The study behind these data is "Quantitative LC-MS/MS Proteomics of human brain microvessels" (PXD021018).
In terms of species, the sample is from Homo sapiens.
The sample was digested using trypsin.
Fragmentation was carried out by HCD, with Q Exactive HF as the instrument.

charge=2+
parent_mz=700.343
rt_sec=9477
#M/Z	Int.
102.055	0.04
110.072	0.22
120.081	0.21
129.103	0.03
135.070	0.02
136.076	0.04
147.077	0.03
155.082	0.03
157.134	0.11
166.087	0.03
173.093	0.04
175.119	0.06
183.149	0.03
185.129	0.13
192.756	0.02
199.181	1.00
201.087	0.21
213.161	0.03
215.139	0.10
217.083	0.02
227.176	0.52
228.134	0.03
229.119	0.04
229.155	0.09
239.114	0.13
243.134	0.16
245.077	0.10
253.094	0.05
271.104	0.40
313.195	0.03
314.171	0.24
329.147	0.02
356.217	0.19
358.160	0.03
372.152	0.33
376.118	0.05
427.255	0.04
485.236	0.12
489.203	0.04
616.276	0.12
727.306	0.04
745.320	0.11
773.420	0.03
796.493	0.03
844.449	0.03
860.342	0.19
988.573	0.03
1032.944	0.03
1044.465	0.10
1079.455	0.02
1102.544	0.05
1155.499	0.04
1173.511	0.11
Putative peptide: LLEALDEMLTHD (near certain, 99%)
Mods: none | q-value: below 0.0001 | Protein's organism: Homo sapiens | Cleavage: one end was not made by the enzyme
Labelled peaks:
ion	m/z
imm(E)	102.055
imm(H)	110.072
internal AL-CO	157.134
internal EA-CO	173.093
internal AL	185.129
a2+	199.181
internal EA	201.087
internal LT	215.139
internal DE-CO	217.083
b2+	227.176
internal LD	229.119
internal TH	239.114
internal LE	243.134
internal DE	245.077
y2-H2O+	253.094
y2+	271.104
internal LEA	314.171
b3+	356.217
internal LDE	358.160
y3+	372.152
internal DEM	376.118
b4+	427.255
y4+	485.236
internal LDEM	489.203
y5+	616.276
y6-H2O+	727.306
y6+	745.320
y7+	860.342
y9+	1044.465
y10-H2O+	1155.499
y10+	1173.511